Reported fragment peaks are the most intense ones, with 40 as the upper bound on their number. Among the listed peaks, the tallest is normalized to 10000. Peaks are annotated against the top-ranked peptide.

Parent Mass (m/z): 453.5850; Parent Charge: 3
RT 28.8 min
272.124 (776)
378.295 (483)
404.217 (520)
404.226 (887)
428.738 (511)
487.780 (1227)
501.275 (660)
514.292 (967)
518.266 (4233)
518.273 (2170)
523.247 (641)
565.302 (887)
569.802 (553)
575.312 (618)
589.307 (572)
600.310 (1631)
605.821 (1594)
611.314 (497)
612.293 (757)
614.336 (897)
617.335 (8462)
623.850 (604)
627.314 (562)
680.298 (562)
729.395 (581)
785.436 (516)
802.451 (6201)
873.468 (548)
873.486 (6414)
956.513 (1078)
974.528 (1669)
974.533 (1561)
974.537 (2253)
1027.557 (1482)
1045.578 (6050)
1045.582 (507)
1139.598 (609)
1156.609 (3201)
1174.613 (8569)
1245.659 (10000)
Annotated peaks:
- 404.226: y4
- 518.266: y5
- 617.335: y6
- 802.451: y7
- 873.486: y8
- 974.537: y9
- 487.780: y9^2
- 1045.578: y10
- 1174.613: y11
- 1245.659: y12
- 600.310: y6-NH3
- 785.436: y7-NH3
- 428.738: y8-NH3^2
- 956.513: y9-H2O
- 1027.557: y10-H2O
- 514.292: y10-H2O^2
- 1156.609: y11-H2O
- 614.336: y12-H2O^2
- 272.124: int AEA
Peptide matches:
1) LAEATAK[Carbamidomethyl]VNAASR (good, 90%)
PTMs: carbamidomethylation on K7 | Elemental formula: C56H99N19O20 | Explained intensity: 79% | Cleavages seen: 9 of 12 | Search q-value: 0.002 | Protein: Internal (Core) protein (A0A6M4B765) | Location: 774-786

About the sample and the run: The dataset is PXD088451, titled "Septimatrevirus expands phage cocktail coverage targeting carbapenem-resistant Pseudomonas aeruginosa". Proteolysis: trypsin. The measurements were made on timsTOF HT.